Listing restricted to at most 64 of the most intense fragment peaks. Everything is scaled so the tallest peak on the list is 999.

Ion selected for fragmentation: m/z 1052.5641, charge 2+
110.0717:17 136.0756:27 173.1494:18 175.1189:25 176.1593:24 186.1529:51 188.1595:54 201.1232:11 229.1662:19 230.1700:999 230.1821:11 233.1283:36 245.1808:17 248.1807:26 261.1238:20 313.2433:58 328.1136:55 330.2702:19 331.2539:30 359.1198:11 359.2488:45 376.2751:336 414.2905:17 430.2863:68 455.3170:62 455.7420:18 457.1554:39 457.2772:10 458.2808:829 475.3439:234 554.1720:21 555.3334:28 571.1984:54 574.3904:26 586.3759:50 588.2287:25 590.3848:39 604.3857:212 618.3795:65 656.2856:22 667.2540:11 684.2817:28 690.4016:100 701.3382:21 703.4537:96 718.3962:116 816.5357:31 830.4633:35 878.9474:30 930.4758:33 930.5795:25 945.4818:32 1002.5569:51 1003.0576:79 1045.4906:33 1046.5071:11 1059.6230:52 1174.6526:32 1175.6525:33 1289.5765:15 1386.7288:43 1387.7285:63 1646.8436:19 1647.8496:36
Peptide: [TMT6plex]-K[Succinyl]PYPDDENLVEVK[TMT6plex] (confidence 90%)
Mods: a TMT 6/10/11-plex tag on the N-terminus, succinylation on K1 and a TMT 6/10/11-plex tag on K13
Elemental formula: C89[13C]8H152N18[15N]2O31
Calculated mass: 2103.1141 Da
Matched intensity: 80%
Bond coverage: 11 of 12
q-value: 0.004
Organism: Mus musculus
Neutral mass: 2103.114 Da
Identified fragments:
whole tag: 230.1700
b1: 458.2808
y1: 376.2751
y2: 475.3439
y3: 604.3857
b3: 718.3962
a3: 690.4016
y4: 703.4537
a1: 430.2863
y10 M+1: 1387.7285
internal-PDD: 328.1136
internal-PDDEN: 571.1984
y7: 1059.6230
y3-H2O: 586.3759
y1-NH3: 359.2488
y10: 1386.7288
internal-PDDE: 457.1554
y12 M+1: 1647.8496
internal-PY-CO: 233.1283
y8 M+1: 1175.6525
b5: 930.4758
y8: 1174.6526
y5: 816.5357
internal-PDDENL: 684.2817
b2: 555.3334
Imm-Y: 136.0756
y6: 930.5795
internal-PYPDD: 588.2287
b9²⁺: 701.3382
internal-PY: 261.1238
y12: 1646.8436
internal-DEN: 359.1198
y6-NH3²⁺: 457.2772

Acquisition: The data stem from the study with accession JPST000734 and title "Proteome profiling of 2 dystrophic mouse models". Material from Mus musculus was analysed. Sample conditions: strain: C57BL/6 background; material: tibialis anterior muscle; health: mixed: healthy and Duchenne muscular dystrophy models; time: 16 weeks of age; multiplexed genotypes: wild type, mdx, mdx52 (3 mice each); fraction: IEF fraction 08. The enzyme used for digestion was trypsin. Spectra were acquired by HCD fragmentation; the instrument was Q Exactive.